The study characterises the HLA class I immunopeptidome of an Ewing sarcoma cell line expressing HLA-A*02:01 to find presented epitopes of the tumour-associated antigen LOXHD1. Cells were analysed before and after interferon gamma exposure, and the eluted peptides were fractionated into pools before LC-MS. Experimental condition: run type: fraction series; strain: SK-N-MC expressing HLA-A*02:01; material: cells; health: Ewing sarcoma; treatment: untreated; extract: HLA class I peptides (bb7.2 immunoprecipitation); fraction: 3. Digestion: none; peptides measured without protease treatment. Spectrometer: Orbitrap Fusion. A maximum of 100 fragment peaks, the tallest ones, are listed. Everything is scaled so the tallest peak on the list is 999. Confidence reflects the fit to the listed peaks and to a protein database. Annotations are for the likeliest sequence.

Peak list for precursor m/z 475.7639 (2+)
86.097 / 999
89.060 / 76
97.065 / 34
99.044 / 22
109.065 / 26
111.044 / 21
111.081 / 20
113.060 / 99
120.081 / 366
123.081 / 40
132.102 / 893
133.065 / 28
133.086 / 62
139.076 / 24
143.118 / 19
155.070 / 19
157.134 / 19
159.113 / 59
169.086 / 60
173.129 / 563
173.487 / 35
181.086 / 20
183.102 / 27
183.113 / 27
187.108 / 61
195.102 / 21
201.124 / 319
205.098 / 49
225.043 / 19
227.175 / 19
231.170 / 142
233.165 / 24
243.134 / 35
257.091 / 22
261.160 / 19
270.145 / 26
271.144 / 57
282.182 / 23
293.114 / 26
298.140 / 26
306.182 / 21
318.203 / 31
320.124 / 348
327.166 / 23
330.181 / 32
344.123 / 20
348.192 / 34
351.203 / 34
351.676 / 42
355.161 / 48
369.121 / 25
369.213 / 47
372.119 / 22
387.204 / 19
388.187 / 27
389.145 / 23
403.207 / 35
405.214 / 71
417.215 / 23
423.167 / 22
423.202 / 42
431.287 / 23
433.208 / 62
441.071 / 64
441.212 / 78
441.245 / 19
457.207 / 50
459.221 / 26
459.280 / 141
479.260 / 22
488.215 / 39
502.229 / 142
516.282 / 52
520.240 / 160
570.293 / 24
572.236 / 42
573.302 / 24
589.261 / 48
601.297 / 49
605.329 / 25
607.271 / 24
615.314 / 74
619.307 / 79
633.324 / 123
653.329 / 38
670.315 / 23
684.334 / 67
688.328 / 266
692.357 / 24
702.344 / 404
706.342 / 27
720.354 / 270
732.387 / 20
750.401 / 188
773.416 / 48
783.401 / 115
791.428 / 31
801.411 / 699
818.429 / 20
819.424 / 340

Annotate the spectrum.
86.097 is immonium L/I; 120.081 is immonium F; 132.102 is y1; 159.113 is int SV-CO; 173.129 is a2; 183.113 is b2-H2O; 187.108 is int SV; 201.124 is b2; 205.098 is int FG; 231.170 is y2; 233.165 is int LF-CO; 261.160 is int LF; 318.203 is y3; 320.124 is int FGD; 330.181 is b3-H2O; 348.192 is b3; 387.204 is b4-H2O; 405.214 is b4; 431.287 is y4; 433.208 is int LFGD; 502.229 is b5-H2O; 520.240 is b5; 605.329 is a6; 615.314 is b6-H2O; 633.324 is b6; 692.357 is a7; 702.344 is b7-H2O; 720.354 is b7; 732.387 is y7-H2O; 750.401 is y7; 791.428 is a8; 801.411 is b8-H2O; 819.424 is b8

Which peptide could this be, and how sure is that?
SLFGDISVL 99%

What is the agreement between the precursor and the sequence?
Expected m/z 475.7633; deviation +1.3 ppm.

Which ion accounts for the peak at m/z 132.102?
Peak m/z 132.102 -> y1: the last residue (L), charge 1+.

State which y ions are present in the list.
y1, y2, y3, y4 and y7.